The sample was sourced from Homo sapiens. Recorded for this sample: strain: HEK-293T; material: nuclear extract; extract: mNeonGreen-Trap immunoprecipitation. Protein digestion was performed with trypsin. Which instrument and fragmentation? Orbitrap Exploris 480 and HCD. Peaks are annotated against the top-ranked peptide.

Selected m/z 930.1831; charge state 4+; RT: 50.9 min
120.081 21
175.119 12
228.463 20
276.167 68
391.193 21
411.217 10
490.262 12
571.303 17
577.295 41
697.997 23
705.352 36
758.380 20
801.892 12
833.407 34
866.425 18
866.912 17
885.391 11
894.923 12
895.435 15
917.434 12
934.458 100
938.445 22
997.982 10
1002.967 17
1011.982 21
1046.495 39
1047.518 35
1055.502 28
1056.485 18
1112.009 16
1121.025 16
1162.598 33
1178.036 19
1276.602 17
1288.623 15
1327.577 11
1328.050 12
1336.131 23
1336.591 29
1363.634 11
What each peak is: y1 175.119; y2 276.167; y3 391.193; y4 490.262; y5 577.295; y6 705.352; y7 833.407; y8 934.458; y11 1276.602; y12 1363.634; b7(2+) 411.217; b13(2+) 758.380; b14(2+) 801.892; b15(2+) 866.425; b16(2+) 894.923; b17(2+) 938.445; b18(2+) 1011.982; b19(2+) 1055.502; b20(2+) 1121.025; b21(2+) 1178.036; y8-NH3 917.434; b18-H2O(2+) 1002.967; b19-H2O(2+) 1046.495; b20-H2O(2+) 1112.009; b24-NH3(2+) 1327.577; Imm-F 120.081
Candidates:
1) RIPTEHSVLESHESEGSFSMNSNDITQQSVDTR (99%)
Modifications: none; Formula: C152H241N47O60S; Mass error: +1.6 ppm; Matched intensity: 70%; Protein's organism: Homo sapiens; Residues the ladder does not order: R1-S7, V8-E13, N23-I25